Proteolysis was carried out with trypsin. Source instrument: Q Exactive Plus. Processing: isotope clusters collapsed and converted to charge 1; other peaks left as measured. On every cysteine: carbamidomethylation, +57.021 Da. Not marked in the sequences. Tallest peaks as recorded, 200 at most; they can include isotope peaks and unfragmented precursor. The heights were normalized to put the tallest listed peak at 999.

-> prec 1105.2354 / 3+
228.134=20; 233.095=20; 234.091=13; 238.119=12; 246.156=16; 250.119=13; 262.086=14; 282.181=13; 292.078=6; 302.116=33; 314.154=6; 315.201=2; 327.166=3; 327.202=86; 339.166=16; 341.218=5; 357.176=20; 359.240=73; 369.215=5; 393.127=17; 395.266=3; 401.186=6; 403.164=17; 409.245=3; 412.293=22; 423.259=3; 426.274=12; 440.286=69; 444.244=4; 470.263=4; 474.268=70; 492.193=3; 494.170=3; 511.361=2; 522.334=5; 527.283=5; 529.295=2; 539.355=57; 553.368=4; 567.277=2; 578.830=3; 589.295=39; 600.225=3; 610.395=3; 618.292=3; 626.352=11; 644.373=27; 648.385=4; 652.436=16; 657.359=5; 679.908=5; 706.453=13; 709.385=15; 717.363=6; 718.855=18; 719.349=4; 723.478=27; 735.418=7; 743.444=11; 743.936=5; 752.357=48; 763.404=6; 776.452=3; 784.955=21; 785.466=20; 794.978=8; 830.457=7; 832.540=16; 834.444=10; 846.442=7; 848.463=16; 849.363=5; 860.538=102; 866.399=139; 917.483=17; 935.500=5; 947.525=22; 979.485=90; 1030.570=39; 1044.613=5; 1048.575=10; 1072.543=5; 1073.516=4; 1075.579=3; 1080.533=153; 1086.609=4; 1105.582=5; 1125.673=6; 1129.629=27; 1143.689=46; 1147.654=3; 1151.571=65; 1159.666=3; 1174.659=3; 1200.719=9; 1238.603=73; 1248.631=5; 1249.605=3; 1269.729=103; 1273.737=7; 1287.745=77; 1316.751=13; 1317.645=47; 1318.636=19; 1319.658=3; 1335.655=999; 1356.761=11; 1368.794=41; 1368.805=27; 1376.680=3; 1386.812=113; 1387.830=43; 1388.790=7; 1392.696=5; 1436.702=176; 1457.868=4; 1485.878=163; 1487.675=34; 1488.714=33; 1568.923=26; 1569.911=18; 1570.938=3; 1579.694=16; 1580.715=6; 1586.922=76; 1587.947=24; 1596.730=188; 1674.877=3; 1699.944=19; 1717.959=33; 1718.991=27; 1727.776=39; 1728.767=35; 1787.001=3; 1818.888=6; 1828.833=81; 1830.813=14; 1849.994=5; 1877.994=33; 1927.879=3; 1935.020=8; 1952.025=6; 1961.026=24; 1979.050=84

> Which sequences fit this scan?
VLNLVLAHPSVGSVVTMCTPSATLNYDDLAR
Assignment confidence: 0.99
Could also be: -

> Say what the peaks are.
y2: 246.156
y3: 359.240
y4: 474.268
y5: 589.295
y6: 752.357
y7: 866.399
y8: 979.485
y9: 1080.533
y10: 1151.571
y11: 1238.603
y12: 1335.655
y13: 1436.702
y13++: 718.855
y14: 1596.730
y15: 1727.776
y16: 1828.833
y17: 1927.879
b3: 327.202
b4: 440.286
b5: 539.355
b6: 652.436
b7: 723.478
b8: 860.538
b10: 1044.613
b11: 1143.689
b12: 1200.719
b13: 1287.745
b13++: 644.373
b14: 1386.812
b15: 1485.878
b15++: 743.444
b16: 1586.922
b17: 1717.959
b18: 1877.994
b19: 1979.050
y12-H2O: 1317.645
y14-NH3: 1579.694
b4-NH3: 423.259
b5-NH3: 522.334
b7-NH3: 706.453
b11-H2O: 1125.673
b13-H2O: 1269.729
b14-H2O: 1368.805
b16-H2O: 1568.923
b16-H2O++: 784.955
b17-H2O: 1699.944
b19-H2O: 1961.026
a4: 412.293
a5: 511.361
a8: 832.540
a18: 1849.994
internal LN: 228.134
internal TM: 233.095
internal CT-CO: 234.091
internal CT: 262.086
internal MC: 292.078
internal LNL: 341.218
internal TPSA: 357.176
internal TMC: 393.127
internal PSATL: 470.263
internal VTMC: 492.193
internal PSVGSV: 527.283
y15 isotope: 1728.767

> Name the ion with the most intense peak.
m/z 1335.655 is y12: the last 12 residues (PSATLNYDDLAR), charge 1+.

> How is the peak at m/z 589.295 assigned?
m/z 589.295 is due to y5, that is, the last 5 residues (DDLAR), charge 1+.

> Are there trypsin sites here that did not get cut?
None present.

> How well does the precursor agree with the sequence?
Using the theoretical m/z of 1105.2355, one obtains an error of -0.1 ppm.